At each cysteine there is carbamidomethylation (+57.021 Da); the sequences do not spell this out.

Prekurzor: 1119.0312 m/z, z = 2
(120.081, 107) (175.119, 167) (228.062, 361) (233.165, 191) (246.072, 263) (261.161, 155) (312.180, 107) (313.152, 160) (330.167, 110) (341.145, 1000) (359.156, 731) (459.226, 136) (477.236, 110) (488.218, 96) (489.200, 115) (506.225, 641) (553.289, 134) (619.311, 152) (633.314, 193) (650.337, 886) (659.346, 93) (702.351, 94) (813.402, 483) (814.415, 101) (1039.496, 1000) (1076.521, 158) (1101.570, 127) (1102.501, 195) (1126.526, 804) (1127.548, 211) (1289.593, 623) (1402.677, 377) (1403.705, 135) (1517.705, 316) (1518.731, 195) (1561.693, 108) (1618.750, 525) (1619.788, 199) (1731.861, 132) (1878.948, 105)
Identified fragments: 175.119 is y1 +R, 312.180 is y2 +H, 553.289 is y5 +GPS, 650.337 is y6 +P, 813.402 is y7 +Y, 1039.496 is y9 +PE, 1126.526 is y10 +S, 1289.593 is y11 +Y, 1402.677 is y12 +L, 1517.705 is y13 +D, 1618.750 is y14 +T, 246.072 is b2 +[Carbamyl]-N[Deamidated]S, 359.156 is b3 +L, 506.225 is b4 +F, 619.311 is b5 +L, 633.314 is y6-NH3, 228.062 is b2-H2O, 341.145 is b3-H2O, 488.218 is b4-H2O, 489.200 is b4-NH3, 702.351 is b6-H2O, 233.165 is internal LF-CO, 261.161 is internal LF, 330.167 is internal LTD, 477.236 is internal FLTD, 120.081 is imm(F)
Proposed sequence: [Carbamyl]-N[Deamidated]SLFLTDLYSPEYPGPSHR - confident
Modifications: carbamylation on the N-terminus and deamidation on N1 | Chemical formula: C101H145N25O33 | Theoretical neutral mass: 2236.0437 Da | Explained intensity: 83% | Backbone bonds with an ion: 14 of 18 | Protein: Septin-7 (SEPTIN7, Q16181) | Protein's organism: Homo sapiens | Neutral mass: 2236.048 Da | Order not fixed by the main ion series: N1-S2, P11-E12, G15-S17

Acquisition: In terms of species, the sample is from Homo sapiens. Conditions of this sample: clinical group: histologically normal; time: adult; material: monocytes; extract: basic reversed-phase peptide fractionation; method: basic reversed-phase fractionation, LTQ Orbitrap Elite; fraction: 26. Tandem mass spectra were obtained by HCD.